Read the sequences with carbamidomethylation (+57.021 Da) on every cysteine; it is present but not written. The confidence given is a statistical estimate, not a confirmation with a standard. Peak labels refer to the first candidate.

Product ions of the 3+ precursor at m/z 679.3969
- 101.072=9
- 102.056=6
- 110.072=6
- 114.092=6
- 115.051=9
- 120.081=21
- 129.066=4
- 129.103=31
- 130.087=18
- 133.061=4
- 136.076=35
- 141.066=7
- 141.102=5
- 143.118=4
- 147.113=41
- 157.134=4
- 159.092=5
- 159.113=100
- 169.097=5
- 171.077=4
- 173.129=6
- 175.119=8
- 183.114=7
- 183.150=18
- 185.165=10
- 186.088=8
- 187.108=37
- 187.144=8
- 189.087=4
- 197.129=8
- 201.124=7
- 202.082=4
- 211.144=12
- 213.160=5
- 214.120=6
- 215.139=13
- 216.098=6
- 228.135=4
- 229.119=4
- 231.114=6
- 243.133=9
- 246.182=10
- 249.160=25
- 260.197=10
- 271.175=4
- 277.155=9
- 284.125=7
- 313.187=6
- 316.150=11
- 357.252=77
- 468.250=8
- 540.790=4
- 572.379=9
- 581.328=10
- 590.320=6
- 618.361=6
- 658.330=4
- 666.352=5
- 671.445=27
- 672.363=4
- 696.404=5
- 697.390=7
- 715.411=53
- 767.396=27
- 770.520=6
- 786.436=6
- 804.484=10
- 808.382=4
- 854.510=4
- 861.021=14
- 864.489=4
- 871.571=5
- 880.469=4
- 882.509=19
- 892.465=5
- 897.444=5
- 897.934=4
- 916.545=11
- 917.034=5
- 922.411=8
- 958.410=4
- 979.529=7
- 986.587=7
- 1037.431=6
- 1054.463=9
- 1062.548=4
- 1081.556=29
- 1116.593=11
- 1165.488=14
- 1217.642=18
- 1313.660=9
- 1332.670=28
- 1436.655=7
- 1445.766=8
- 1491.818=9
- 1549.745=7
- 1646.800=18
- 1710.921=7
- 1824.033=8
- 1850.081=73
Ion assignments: 147.113 is y1, 246.182 is y2, 572.379 is y5, 671.445 is y6, 770.520 is y7, 871.571 is y8, 986.587 is y9, 804.484 is y15++, 861.021 is y16++, 1850.081 is y17, 187.108 is b2, 316.150 is b3, 672.363 is b6, 882.509 is b8, 129.103 is y1-H2O, 130.087 is y1-NH3, 916.545 is y17-H2O++, 917.034 is y17-NH3++, 169.097 is b2-H2O, 864.489 is b8-H2O, 159.113 is a2, 854.510 is a8, 284.125 is internal PAD, 313.187 is internal VVN, 102.056 is E immonium
Interpretation: SVELSRPLPADTVVNVLVK [high, 99%]
Bond coverage: 12 of 18
Residues the ladder does not order: S1-V2, S5-R6, P7-L8, P9-A10, N15-L17

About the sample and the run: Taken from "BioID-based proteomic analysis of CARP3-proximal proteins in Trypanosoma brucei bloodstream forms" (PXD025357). The sample comes from Trypanosoma brucei. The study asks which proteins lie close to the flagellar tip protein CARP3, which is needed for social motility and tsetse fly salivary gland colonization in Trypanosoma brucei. The sample: material: cells; time: bloodstream form. The proteins had been digested by trypsin. Tandem mass spectra were obtained on Q Exactive. Note that fragments of known charge are reported as if singly charged.